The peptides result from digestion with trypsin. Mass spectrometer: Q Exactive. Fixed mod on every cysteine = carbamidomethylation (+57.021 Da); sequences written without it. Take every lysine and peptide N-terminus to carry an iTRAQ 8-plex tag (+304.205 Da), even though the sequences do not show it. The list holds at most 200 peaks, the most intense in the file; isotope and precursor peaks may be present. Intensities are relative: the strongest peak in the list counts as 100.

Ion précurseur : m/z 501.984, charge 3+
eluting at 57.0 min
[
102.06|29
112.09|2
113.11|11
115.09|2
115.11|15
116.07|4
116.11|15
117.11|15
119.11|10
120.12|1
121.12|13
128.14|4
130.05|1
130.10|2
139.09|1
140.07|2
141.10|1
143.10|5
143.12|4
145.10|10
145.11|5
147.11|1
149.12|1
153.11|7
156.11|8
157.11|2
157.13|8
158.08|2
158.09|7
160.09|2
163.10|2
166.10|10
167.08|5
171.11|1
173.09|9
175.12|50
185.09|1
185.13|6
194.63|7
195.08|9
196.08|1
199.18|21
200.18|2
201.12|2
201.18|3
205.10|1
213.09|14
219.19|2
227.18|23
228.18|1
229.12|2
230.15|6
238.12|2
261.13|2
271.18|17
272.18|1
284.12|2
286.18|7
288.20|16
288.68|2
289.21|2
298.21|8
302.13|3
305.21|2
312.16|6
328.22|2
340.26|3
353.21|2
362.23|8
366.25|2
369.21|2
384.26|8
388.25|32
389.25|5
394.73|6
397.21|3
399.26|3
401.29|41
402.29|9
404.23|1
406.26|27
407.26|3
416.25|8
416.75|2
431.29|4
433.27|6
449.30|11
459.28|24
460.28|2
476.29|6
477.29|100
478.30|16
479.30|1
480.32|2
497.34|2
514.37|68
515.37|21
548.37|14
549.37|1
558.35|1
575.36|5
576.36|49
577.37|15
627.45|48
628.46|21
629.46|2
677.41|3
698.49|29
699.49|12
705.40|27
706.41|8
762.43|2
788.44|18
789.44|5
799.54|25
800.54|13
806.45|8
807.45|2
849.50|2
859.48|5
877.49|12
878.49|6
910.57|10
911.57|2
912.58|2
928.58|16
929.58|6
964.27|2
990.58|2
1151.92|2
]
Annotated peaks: none made
Best match: not identified